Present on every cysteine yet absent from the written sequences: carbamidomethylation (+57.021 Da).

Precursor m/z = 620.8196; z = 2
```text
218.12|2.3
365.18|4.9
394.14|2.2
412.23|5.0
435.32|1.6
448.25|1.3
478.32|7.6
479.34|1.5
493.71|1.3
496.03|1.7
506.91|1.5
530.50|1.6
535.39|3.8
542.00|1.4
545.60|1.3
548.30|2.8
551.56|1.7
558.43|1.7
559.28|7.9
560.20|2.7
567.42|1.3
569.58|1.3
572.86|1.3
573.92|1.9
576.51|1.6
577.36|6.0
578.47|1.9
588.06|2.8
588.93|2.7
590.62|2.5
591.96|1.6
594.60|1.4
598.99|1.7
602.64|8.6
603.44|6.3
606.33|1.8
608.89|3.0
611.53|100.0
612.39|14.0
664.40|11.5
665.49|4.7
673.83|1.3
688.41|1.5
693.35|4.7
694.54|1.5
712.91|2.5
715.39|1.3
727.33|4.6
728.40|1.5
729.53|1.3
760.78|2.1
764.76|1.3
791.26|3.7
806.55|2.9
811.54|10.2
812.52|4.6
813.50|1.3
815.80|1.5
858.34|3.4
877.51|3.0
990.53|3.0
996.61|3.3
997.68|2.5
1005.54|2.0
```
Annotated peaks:
m/z 535.39: y4
m/z 548.30: b5
m/z 577.36: y10²⁺
m/z 611.53: parent-H2O²⁺
m/z 693.35: y6
m/z 694.54: y6+i
m/z 806.55: y7
m/z 877.51: y8
m/z 990.53: y9
Candidates: {"SYLALSASDWK": 0.90}
PTMs: none; Chemical formula: C57H85N13O18; Calculated mass: 1239.6136 Da; Error: +8.9 ppm; Backbone bonds with an ion: 6 of 10; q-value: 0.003; Precursor neutral mass: 1239.625 Da; Peptide ends: one end was not made by the enzyme; Stretches of unproven order: S6-A7, S8-K11

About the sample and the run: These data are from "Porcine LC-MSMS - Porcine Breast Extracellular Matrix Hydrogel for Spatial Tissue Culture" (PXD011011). The specimen is from Sus scrofa domesticus. The proteins were cleaved with trypsin. Analysis was carried out on LTQ Orbitrap Elite. Fragment masses are of low resolution, good to about 0.5 m/z.